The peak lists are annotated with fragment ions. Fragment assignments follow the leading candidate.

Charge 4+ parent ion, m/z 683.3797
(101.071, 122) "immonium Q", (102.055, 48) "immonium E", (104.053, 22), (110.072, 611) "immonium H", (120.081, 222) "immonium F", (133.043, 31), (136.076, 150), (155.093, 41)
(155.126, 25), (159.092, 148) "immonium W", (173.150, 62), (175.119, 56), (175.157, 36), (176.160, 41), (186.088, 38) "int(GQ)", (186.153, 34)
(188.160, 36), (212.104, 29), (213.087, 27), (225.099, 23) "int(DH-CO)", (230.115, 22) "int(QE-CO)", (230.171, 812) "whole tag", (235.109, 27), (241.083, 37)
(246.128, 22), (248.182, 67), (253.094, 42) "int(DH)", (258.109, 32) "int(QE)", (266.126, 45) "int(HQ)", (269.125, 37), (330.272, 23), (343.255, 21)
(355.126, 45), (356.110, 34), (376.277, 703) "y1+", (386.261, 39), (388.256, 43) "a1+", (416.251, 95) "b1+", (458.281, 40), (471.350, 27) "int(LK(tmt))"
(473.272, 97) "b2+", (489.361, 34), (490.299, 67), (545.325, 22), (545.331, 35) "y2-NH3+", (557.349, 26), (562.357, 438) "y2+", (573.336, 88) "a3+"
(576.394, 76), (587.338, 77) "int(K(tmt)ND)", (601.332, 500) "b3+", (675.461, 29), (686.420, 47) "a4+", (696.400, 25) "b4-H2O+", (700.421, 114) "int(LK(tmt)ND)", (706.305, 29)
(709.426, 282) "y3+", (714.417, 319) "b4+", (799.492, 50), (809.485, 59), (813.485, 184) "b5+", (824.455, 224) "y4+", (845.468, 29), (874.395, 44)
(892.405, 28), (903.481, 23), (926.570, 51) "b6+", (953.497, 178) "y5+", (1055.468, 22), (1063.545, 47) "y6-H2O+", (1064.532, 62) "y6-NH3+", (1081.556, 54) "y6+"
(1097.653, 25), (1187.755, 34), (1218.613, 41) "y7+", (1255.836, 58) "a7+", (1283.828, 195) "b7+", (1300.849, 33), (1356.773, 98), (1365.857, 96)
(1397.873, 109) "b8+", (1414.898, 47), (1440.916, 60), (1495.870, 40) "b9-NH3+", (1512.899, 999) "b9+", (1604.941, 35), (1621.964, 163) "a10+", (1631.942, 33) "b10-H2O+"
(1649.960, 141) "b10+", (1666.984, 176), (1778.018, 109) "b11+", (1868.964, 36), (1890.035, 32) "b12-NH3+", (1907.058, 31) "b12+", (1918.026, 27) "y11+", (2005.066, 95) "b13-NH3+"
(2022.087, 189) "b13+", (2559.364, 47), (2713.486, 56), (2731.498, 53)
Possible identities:
  (tmt)-WGQIVLK(tmt)NDHQEDFWK(tmt) 0.99
Modified residues: a TMT 6/10/11-plex tag on the N-terminus, a TMT 6/10/11-plex tag on K7 and a TMT 6/10/11-plex tag on K16
Formula: C119[13C]12H195N28[15N]3O32
Precursor error: -0.0 ppm
Intensity explained: 78%
Protein's organism: Homo sapiens
Observed mass: 2729.490 Da
Stretches of unproven order: none

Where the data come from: Sample from Homo sapiens. Sample conditions: strain: iPSC line with NKX2-1 GFP and SFTPC tdTomato reporters; material: iPSC-derived alveolar epithelial type 2 cells; genotype: doxycycline-inducible KRAS G12D in AAVS1; extract: whole proteome; tmt mix: doxycycline vs vehicle. Digestion protease: trypsin. Mass spectrometer used: Q Exactive HF-X. Fragment m/z values are singly charged equivalents where a charge could be assigned, and as recorded otherwise.